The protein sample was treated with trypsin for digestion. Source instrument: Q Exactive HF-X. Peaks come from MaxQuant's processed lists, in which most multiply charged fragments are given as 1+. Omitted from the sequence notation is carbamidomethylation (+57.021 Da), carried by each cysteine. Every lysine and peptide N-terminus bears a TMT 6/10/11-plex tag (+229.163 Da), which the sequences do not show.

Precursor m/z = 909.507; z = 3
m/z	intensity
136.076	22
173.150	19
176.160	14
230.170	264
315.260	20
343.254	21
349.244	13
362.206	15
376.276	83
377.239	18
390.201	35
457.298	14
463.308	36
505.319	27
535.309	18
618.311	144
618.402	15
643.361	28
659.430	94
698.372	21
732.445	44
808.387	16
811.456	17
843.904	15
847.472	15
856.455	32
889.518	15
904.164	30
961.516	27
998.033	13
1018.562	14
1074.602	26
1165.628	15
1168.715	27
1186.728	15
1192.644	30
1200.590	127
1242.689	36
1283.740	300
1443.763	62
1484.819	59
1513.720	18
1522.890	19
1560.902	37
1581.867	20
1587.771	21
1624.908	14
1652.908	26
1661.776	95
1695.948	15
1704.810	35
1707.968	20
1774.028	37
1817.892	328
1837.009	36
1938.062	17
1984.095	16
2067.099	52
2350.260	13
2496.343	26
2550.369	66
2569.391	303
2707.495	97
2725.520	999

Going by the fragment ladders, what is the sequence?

From precursor m/z 909.507 and charge 3+, the neutral mass comes to 2725.499 Da.

The y series is read from the C-terminus and starts from water plus a proton (19.018):
y1 376.276: +357.258 = K(+229.16)
y2 505.319: +129.043 = E
y3 618.402: +113.083 = L/I
y4 732.445: +114.043 = N
y5 847.472: +115.027 = D
y6 961.516: +114.044 = N
y7 1074.602: +113.086 = L/I
y9 1242.689: +168.087 = a gap (could be A + P, in either order)
y11 1443.763: +201.074 = a gap (could be N + S, in either order)
y ion 2350.260: +906.497 = an unassigned stretch
Intact peptide (MH+) less the final y ion: 376.25 = F with the terminal +229.16

b ladder from the N-terminus, baseline proton = 1.007:
b1 377.239: +376.232 = F with the terminal +229.16
b3 535.309: +158.070 = a gap (could be A + S, or G + T, in either order)
b4 698.372: +163.063 = Y
b5 811.456: +113.084 = L/I
b6 1168.715: +357.259 = K(+229.16)
b7 1283.740: +115.025 = maybe D
b9 1484.819: +201.079 = a gap (could be N + S, in either order)
b10 1581.867: +97.048 = P
b11 1652.908: +71.041 = A

Sequence with mass gaps: F(158.070 Da)YLK(115.025 Da)(201.079 Da)PALNDNLEK. Each L may be isoleucine.

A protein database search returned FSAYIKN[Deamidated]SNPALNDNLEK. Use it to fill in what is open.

SA accounts for the 158.070 gap (calc. 158.069).
N[Deamidated] accounts for the 115.025 gap (calc. 115.027).
SN accounts for the 201.079 gap (calc. 201.075).
Its calculated mass is 2725.490 Da, and the precursor gives 2725.499.

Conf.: 99%
Ion assignments: 1283.740 b7, 230.170 intact tag, 376.276 y1, 1443.763 y11, 1484.819 b9, 732.445 y4, 1242.689 y9, 961.516 y6, 1168.715 b6, 505.319 y2, 1074.602 y7, 1652.908 b11, 136.076 immonium Y, 698.372 b4, 1581.867 b10, 377.239 b1, 535.309 b3, 811.456 b5, 847.472 y5, 618.402 y3, 1624.908 a11, 998.033 b14++, 2350.260 y17, 349.244 a1